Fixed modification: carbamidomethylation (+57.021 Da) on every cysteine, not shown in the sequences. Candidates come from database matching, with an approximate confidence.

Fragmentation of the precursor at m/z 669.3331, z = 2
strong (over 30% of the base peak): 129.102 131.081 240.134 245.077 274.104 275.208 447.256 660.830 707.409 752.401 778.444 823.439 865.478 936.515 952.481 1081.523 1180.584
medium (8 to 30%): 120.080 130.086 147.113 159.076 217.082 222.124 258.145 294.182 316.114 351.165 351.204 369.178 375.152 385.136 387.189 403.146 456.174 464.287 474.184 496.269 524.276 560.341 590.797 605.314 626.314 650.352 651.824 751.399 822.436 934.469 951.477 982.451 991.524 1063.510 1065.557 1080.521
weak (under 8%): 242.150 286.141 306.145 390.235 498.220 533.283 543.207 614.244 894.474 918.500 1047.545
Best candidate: EKEEATGELGFK
Probability: 0.99
Chemical formula: C58H92N14O22
Precursor error: +0.4 ppm
Matched intensity: 27%
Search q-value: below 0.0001
Protein's organism: Pisum sativum
Observed mass: 1336.652 Da
Interpreted peaks: 147.11 y1; 294.18 y2; 351.20 y3; 464.29 y4; 650.35 y6; 751.40 y7; 822.44 y8; 951.48 y9; 1080.52 y10; 258.15 b2; 387.19 b3; 129.10 y1-H2O; 130.09 y1-NH3; 447.26 y4-NH3; 240.13 b2-H2O; 369.18 b3-H2O; 498.22 b4-H2O; 120.08 F immonium

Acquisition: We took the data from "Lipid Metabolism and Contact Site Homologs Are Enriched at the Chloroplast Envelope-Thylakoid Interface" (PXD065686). Organism: Lathyrus oleraceus. Sample conditions: material: chloroplast membrane fraction; extract: sucrose gradient membrane fraction, in-gel tryptic digest. The digesting enzyme was trypsin. The mass spectrometer used for acquisition was Orbitrap Eclipse.